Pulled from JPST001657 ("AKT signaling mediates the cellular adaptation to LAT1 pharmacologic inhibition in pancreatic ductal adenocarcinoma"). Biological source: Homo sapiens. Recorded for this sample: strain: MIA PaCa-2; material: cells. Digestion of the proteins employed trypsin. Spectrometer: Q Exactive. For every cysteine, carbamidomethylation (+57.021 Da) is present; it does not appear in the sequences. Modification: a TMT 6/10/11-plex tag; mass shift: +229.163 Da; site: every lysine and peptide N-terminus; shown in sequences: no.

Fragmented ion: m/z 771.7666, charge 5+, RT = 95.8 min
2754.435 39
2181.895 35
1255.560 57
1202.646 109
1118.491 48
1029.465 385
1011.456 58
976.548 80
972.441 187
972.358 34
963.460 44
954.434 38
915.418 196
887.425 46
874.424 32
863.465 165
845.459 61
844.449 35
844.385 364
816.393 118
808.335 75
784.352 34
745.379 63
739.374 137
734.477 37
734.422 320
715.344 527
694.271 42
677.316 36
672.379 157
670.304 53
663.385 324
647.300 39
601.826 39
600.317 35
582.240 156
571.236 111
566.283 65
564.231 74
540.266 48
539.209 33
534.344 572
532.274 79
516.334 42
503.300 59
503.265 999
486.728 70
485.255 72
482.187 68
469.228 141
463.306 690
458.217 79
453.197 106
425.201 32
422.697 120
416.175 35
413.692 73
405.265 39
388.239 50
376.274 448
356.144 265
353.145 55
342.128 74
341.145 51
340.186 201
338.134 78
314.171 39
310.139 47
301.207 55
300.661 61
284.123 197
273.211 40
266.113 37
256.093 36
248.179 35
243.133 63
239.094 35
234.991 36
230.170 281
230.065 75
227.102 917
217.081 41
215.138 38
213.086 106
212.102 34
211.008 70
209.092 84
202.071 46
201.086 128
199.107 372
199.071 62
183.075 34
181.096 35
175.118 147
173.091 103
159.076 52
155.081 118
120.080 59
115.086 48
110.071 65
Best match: ASDPDEAGGPEGSEAVQSGTPEEPEPELEAEASK - 99%
Chemical formula: C155[13C]8H254N38[15N]2O67; Calculated mass: 3853.7907 Da; Error: +1.5 ppm; Bond coverage: 18 of 33; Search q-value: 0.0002; Species: Homo sapiens; Observed mass: 3853.797 Da; Residues whose order the peaks leave open: P10-E11, G12-E25, P26-E27
Annotation:
ion	m/z
y1	376.274
y2	463.306
y3	534.344
y4	663.385
y5	734.422
y6	863.465
y7	976.548
y9	1202.646
y9²⁺	601.826
b1	301.207
b2	388.239
b3	503.265
b4	600.317
b5	715.344
b6	844.385
b7	915.418
b8	972.441
b9	1029.465
b11	1255.560
y3-H2O	516.334
y6-H2O	845.459
b3-H2O	485.255
b8-H2O	954.434
b9-H2O	1011.456
a1	273.211
a6	816.393
a7	887.425
internal GP	155.081
internal GT	159.076
internal EA-CO	173.091
internal TP-H2O	181.096
internal EA-H2O	183.075
internal SE-H2O	199.071
internal TP	199.107
internal EA	201.086
internal PE-H2O	209.092
internal GGP	212.102
internal DP	213.086
internal EL-CO	215.138
internal SE	217.081
internal PE	227.102
internal EL	243.133
internal GPE-H2O	266.113
internal GPE	284.123
internal LEA	314.171
internal PEE-H2O	338.134
internal PEL	340.186
internal GGPE	341.145
internal PDE	342.128
internal PEE	356.144
internal PEEP	453.197
internal EPEL	469.228
internal PELEA	540.266
internal PEPEL	566.283
internal PEGSEA	571.236
internal PEEPE	582.240
intact tag	230.170